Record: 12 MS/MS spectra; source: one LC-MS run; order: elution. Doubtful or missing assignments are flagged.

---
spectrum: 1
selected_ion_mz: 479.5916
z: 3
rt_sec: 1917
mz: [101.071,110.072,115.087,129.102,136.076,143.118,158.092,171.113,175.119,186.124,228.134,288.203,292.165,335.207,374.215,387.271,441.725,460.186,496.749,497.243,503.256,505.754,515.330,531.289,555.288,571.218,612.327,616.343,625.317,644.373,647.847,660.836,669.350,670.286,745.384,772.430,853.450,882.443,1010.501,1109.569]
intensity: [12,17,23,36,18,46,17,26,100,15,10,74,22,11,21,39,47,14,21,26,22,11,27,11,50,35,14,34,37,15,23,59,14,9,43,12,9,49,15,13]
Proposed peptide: VAR(+0.98)VQHELEAQR [0.98]
Modifications: citrullination on R3; Precursor error: -0.1 ppm; Protein match: Envoplakin (EVPL, Q92817); Taxon: Homo sapiens; Measured neutral mass: 1435.753 Da
Peak identities:
101.071,imm. Q
110.072,imm. H
143.118,a2
158.092,y1-NH3
171.113,b2
175.119,y1
228.134,internal VQ
374.215,y3
441.725,y7(2+)
496.749,y8-H2O(2+)
497.243,y8-NH3(2+)
503.256,y4
505.754,y8(2+)
555.288,y9(2+)
616.343,y5
625.317,y10-NH3(2+)
660.836,y11-NH3(2+)
669.350,y11(2+)
745.384,y6
882.443,y7
1010.501,y8
1109.569,y9

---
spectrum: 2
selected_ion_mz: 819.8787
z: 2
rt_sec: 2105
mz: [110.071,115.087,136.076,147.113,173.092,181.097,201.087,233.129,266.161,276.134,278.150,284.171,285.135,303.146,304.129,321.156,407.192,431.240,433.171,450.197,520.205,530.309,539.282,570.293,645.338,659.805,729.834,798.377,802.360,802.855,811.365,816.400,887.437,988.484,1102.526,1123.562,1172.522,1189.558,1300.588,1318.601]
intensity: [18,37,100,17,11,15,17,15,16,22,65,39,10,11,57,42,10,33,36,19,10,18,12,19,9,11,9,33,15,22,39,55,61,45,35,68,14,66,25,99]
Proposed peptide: YR(+0.98)ESNTAGNDVFHK [0.99]
Modifications: citrullination on R2; Precursor error: -0.3 ppm; Protein match: Chloride intracellular channel protein 3 (CLIC3, O95833); Taxon: Homo sapiens; Measured neutral mass: 1637.743 Da
Peak identities:
110.071,imm. H
136.076,imm. Y
147.113,y1
173.092,internal TA
266.161,y2-H2O
284.171,y2
285.135,internal FH
303.146,b2-H2O
304.129,b2-NH3
321.156,b2
431.240,y3
433.171,b3-NH3
450.197,b3
520.205,b4-NH3
530.309,y4
645.338,y5
659.805,y12(2+)
729.834,y13-NH3(2+)
811.365,p-NH3(2+)
816.400,y7
887.437,y8
988.484,y9
1102.526,y10
1172.522,y11-NH3
1189.558,y11
1300.588,y12-H2O
1318.601,y12

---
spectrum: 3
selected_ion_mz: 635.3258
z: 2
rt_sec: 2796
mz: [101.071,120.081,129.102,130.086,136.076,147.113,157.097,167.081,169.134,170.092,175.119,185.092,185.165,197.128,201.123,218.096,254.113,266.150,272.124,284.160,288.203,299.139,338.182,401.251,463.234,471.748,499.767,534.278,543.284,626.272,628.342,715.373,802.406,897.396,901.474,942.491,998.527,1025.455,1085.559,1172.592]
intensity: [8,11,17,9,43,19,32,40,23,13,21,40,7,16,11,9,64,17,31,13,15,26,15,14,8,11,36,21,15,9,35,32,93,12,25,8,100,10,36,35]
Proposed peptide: PSSPVSSPNQ(+0.98)LR [0.60]; PSSPVSSPN(+0.98)QLR [0.35]
The doubt is over which residue is modified.
Protein match: Sciellin (SCEL, O95171); Taxon: Homo sapiens; Measured neutral mass: 1268.637 Da
Peak identities, assuming the first:
157.097,a2
167.081,b2-H2O
169.134,internal PV-CO
175.119,y1
185.092,b2
197.128,internal PV
254.113,b3-H2O
266.150,internal SPV-H2O
272.124,b3
284.160,internal SPV
288.203,y2
499.767,y9(2+)
534.278,y10-H2O(2+)
543.284,y10(2+)
628.342,y5
715.373,y6
802.406,y7
901.474,y8
998.527,y9
1085.559,y10
1172.592,y11

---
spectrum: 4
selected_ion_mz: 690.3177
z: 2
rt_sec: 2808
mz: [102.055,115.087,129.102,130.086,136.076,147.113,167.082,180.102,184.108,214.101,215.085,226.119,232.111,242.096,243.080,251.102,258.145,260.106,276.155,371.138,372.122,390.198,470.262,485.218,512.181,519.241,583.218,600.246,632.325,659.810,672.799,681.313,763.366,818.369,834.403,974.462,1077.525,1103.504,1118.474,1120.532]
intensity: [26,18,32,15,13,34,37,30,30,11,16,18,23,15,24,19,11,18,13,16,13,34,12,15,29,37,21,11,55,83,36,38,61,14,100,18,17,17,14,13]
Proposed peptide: QMER(+0.98)AMLENEK [0.99]
Modifications: citrullination on R4; Precursor error: -0.9 ppm; Protein match: Moesin (MSN, P26038); Taxon: Homo sapiens; Measured neutral mass: 1378.621 Da
Peak identities:
102.055,imm. E
129.102,y1-H2O
130.086,y1-NH3
147.113,y1
232.111,a2
242.096,b2-H2O
243.080,b2-NH3
258.145,y2-H2O
260.106,b2
276.155,y2
371.138,b3-H2O
372.122,b3-NH3
390.198,y3
519.241,y4
600.246,b5-NH3
632.325,y5
681.313,p-H2O(2+)
763.366,y6
834.403,y7
974.462,y8-NH3
1103.504,y9-NH3
1120.532,y9

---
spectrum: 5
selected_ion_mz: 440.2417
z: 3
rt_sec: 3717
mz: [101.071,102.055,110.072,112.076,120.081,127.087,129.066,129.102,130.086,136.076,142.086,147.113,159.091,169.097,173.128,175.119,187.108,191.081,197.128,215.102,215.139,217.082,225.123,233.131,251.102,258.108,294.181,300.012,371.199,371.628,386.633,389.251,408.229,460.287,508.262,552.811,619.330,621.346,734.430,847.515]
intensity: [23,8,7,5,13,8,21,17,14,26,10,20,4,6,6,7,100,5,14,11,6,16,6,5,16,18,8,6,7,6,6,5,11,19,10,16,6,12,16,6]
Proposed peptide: DVGAQ(+0.98)ILLHSHK [0.99]
Modifications: deamidation on Q5; Precursor error: -0.6 ppm; Protein match: Cytosolic non-specific dipeptidase (CNDP2, Q96KP4); Taxon: Homo sapiens; Measured neutral mass: 1317.703 Da
Peak identities:
101.071,internal GA-CO
110.072,imm. H
129.066,internal GA
129.102,y1-H2O
130.086,y1-NH3
147.113,y1
187.108,a2
215.102,b2
258.108,internal GAQ(+0.98)
371.199,y3
508.262,y4
552.811,y10(2+)
621.346,y5
734.430,y6
847.515,y7

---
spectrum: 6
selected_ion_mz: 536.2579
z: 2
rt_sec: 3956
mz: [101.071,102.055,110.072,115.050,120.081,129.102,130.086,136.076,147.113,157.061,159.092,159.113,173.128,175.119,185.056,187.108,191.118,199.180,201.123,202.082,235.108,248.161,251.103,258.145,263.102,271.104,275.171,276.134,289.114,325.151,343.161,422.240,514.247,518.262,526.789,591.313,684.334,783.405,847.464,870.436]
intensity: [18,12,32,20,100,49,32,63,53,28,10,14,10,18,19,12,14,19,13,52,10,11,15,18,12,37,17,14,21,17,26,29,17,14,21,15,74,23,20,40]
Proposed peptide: SNSVFDFQK [0.99]
Modifications: none; Precursor error: -1.9 ppm; Protein match: Deoxyribonuclease gamma (DNASE1L3, Q13609); Taxon: Homo sapiens; Measured neutral mass: 1070.501 Da
Peak identities:
101.071,imm. Q
120.081,imm. F
129.102,y1-H2O
130.086,y1-NH3
147.113,y1
159.113,internal SV-CO
185.056,b2-NH3
187.108,internal SV
202.082,b2
235.108,internal FD-CO
258.145,y2-NH3
263.102,internal FD
271.104,b3-H2O
275.171,y2
276.134,internal FQ
289.114,b3
422.240,y3
684.334,y5
783.405,y6
870.436,y7

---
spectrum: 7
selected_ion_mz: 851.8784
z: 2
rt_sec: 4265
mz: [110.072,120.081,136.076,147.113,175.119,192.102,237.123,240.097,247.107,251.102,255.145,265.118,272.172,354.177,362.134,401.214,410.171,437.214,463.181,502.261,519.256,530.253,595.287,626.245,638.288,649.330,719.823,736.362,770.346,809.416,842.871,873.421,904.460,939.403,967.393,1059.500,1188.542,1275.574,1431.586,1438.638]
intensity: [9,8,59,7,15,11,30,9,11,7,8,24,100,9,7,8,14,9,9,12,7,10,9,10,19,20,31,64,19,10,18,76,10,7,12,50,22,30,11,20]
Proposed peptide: YTYSEWHSFTQ(+0.98)PR [0.99]
Modifications: deamidation on Q11; Precursor error: -0.1 ppm; Measured neutral mass: 1701.742 Da
Peak identities:
110.072,imm. H
120.081,imm. F
136.076,imm. Y
175.119,y1
237.123,a2
247.107,b2-H2O
251.102,internal YS
255.145,y2-NH3
265.118,b2
272.172,y2
401.214,y3
410.171,b3-H2O
437.214,y7(2+)
502.261,y4
530.253,y8(2+)
626.245,b5-H2O
638.288,y10(2+)
649.330,y5
719.823,y11(2+)
736.362,y6
770.346,y12(2+)
842.871,p-H2O(2+)
873.421,y7
939.403,a7
967.393,b7
1059.500,y8
1188.542,y9
1275.574,y10
1431.586,b11
1438.638,y11

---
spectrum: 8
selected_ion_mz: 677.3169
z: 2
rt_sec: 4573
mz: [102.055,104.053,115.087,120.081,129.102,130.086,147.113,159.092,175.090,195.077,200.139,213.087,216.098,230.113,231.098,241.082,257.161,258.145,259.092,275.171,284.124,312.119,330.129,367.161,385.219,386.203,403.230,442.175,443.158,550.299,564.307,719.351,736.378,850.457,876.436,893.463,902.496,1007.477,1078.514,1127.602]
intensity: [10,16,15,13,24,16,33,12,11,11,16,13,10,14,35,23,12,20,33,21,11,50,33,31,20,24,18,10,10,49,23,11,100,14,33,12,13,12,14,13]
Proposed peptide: EEAMR(+0.98)WFQQK [0.99]
Modifications: citrullination on R5; Precursor error: +0.7 ppm; Protein match: Large ribosomal subunit protein uL5 (RPL11, P62913); Taxon: Homo sapiens; Measured neutral mass: 1352.619 Da
Peak identities:
102.055,a1
104.053,imm. M
120.081,imm. F
129.102,y1-H2O
130.086,y1-NH3
147.113,y1
159.092,imm. W
231.098,a2
241.082,b2-H2O
257.161,y2-H2O
258.145,y2-NH3
259.092,b2
275.171,y2
312.119,b3-H2O
330.129,b3
385.219,y3-H2O
386.203,y3-NH3
403.230,y3
443.158,b4-H2O
550.299,y4
719.351,y5-NH3
736.378,y5
876.436,y6-NH3
893.463,y6
1007.477,y7-NH3
1078.514,y8-NH3

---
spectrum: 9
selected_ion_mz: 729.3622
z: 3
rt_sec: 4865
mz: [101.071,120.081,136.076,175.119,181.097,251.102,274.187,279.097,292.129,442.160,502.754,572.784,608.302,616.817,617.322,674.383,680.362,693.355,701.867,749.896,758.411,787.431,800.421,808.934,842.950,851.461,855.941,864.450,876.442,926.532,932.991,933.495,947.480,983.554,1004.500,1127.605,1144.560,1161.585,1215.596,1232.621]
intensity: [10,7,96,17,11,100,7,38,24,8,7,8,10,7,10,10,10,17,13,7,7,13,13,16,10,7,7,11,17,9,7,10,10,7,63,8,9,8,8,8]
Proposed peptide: DYYQTLGLAR(+0.98)GASDEEIKR [0.99]
Modifications: citrullination on R10; Precursor error: -0.2 ppm; Protein match: DnaJ homolog subfamily B member 1 (DNAJB1, P25685); Taxon: Homo sapiens; Measured neutral mass: 2185.065 Da
Peak identities:
101.071,imm. Q
136.076,imm. Y
175.119,y1
251.102,a2
279.097,b2
292.129,internal YQ
442.160,b3
502.754,y9(2+)
572.784,y10-NH3(2+)
608.302,y11-NH3(2+)
616.817,y11(2+)
617.322,y11(2+) iso1
674.383,y5
693.355,y13-NH3(2+)
701.867,y13(2+)
749.896,y14-NH3(2+)
758.411,y14(2+)
800.421,y15-NH3(2+)
808.934,y15(2+)
864.450,y16-NH3(2+)
876.442,y7
947.480,y8
1004.500,y9
1144.560,y10-NH3
1161.585,y10
1215.596,y11-NH3
1232.621,y11

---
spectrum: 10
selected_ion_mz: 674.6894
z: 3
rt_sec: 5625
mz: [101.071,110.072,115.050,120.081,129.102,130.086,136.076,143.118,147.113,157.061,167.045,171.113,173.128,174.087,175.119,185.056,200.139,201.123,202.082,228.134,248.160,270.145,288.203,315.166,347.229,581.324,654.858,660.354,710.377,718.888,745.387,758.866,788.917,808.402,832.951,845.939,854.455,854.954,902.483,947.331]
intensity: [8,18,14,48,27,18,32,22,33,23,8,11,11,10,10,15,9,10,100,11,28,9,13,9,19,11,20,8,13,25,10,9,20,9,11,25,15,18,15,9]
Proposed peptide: SNLN(+0.98)RQFLFRPWDVTK [0.50]; SNLNRQ(+0.98)FLFRPWDVTK [0.40]; SNLNR(+0.98)QFLFRPWDVTK [0.10]
The doubt is over which residue is modified.
Protein match: Ubiquitin-like modifier-activating enzyme 1 (UBA1, P22314); Taxon: Homo sapiens; Measured neutral mass: 2021.046 Da
Peak identities, assuming the first:
101.071,imm. Q
120.081,imm. F
129.102,y1-H2O
130.086,y1-NH3
147.113,y1
173.128,internal VT-CO
174.087,a2
185.056,b2-NH3
200.139,internal NL-CO
201.123,internal VT
202.082,b2
228.134,internal NL
248.160,y2
315.166,b3
347.229,y3
581.324,y9(2+)
654.858,y10(2+)
710.377,y11-NH3(2+)
718.888,y11(2+)
745.387,y6
845.939,y13-NH3(2+)
854.455,y13(2+)
854.954,y13(2+) iso1
902.483,y14-NH3(2+)

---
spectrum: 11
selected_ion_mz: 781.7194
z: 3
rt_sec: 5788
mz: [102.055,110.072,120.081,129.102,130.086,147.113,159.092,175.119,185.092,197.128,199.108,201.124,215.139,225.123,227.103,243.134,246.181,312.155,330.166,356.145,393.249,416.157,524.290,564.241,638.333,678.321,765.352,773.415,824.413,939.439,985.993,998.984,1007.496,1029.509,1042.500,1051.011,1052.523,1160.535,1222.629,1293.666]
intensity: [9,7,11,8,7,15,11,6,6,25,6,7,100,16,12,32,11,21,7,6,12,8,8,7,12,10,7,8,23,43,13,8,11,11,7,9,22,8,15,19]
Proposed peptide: ELSPEEAHR(+0.98)AGLIDWNMFVK [0.99]
Modifications: citrullination on R9; Precursor error: -0.1 ppm; Protein match: Periplakin (PPL, O60437); Taxon: Homo sapiens; Measured neutral mass: 2342.136 Da
Peak identities:
102.055,a1
110.072,imm. H
120.081,imm. F
129.102,y1-H2O
130.086,y1-NH3
147.113,y1
159.092,imm. W
185.092,internal SP
197.128,y3(2+)
199.108,internal PE-CO
201.124,internal LS
215.139,a2
225.123,b2-H2O
227.103,internal PE
243.134,b2
246.181,y2
312.155,b3-H2O
330.166,b3
356.145,internal PEE
393.249,y3
416.157,internal DWN
524.290,y4
564.241,internal PEEAH
638.333,y5
824.413,y6
939.439,y7
998.984,y17-NH3(2+)
1007.496,y17(2+)
1042.500,y18-NH3(2+)
1051.011,y18(2+)
1052.523,y8
1160.535,b11-H2O
1222.629,y10
1293.666,y11

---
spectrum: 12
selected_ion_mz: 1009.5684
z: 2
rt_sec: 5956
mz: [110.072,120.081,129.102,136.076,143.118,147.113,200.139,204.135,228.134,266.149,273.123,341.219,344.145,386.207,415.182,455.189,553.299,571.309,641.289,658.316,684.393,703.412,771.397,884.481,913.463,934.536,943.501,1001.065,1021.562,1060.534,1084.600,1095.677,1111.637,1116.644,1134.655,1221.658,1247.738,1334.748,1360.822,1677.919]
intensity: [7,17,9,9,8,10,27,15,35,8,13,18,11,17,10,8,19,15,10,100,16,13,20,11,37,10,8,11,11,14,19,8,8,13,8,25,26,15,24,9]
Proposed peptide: NIITEIIHSILLPNQN(+0.98)GK [0.90]; NIITEIIHSILLPNQ(+0.98)NGK [0.05]
The doubt is over which residue is modified.
Modifications: deamidation on N16; Precursor error: +0.7 ppm; Protein match: BPI fold-containing family B member 1 (BPIFB1, Q8TDL5); Taxon: Homo sapiens; Measured neutral mass: 2017.122 Da
Peak identities, assuming the first:
110.072,imm. H
129.102,y1-H2O
147.113,y1
200.139,a2
204.135,y2
228.134,b2
341.219,b3
455.189,internal PNQN(+0.98)
553.299,b5-H2O
571.309,b5
641.289,y6-NH3
658.316,y6
684.393,b6
771.397,y7
884.481,y8
934.536,b8
1021.562,b9
1084.600,y10
1116.644,b10-H2O
1134.655,b10
1221.658,y11
1247.738,b11
1334.748,y12
1360.822,b12
1677.919,y15

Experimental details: Biological source: Homo sapiens. Experimental condition: material: saliva; clinical group: healthy; fraction: 5. For digestion, trypsin was used. Fragmented using HCD.